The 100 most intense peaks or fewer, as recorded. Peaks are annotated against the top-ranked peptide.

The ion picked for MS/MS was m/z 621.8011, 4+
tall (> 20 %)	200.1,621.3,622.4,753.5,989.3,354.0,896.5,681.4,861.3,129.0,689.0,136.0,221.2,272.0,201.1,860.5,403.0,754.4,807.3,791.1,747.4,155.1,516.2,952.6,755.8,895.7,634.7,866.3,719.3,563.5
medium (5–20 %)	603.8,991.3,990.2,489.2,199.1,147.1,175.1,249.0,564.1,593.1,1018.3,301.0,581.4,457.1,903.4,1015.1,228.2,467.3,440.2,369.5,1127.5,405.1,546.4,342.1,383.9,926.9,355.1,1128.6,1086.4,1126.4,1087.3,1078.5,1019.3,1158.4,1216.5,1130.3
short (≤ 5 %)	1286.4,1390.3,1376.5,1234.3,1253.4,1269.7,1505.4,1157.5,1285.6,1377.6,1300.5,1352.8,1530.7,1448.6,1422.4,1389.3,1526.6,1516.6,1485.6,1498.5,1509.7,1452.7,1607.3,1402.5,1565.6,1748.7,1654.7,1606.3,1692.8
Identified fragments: 272.0 (y_2 +PR); 403.0 (y_3 +M); 516.2 (y_4 +L); 861.3 (y_7 +DET); 989.3 (y_8 +Q); 1126.4 (y_9 +H); 1376.5 (y_11 +SY); 689.0 (y_11++); 1505.4 (y_12 +E); 753.5 (y_12++); 860.5 (y_14++ +TL); 895.7 (y_15++ +A); 952.6 (y_16++ +L); 681.4 (y_17+++ +H); 1078.5 (y_18++ +D); 719.3 (y_18+++); 866.3 (b_8); 564.1 (b_5-NH3); 200.1 (a_2); 301.0 (a_3); 136.0 (immonium Y); 990.2 (y_8 isotope); 1377.6 (y_11 isotope)
What it could be:
1) NITDHLATLESYHQDETLMPR (0.99)
Theoretical neutral mass: 2483.1751 Da
Precursor mass error: +0.1 ppm
Share of listed intensity explained: 39%
Backbone bonds with an ion: 14 of 20
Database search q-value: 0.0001

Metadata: The biological material was derived from Xenopus laevis. Sample details: material: egg extract; extract: biotinylated H3.3 N-terminal tail peptide pull-down, streptavidin beads. Cleavage enzyme: trypsin. Instrument and fragmentation method: Orbitrap Fusion, HCD. Expect fragment mass errors of up to 0.5 m/z.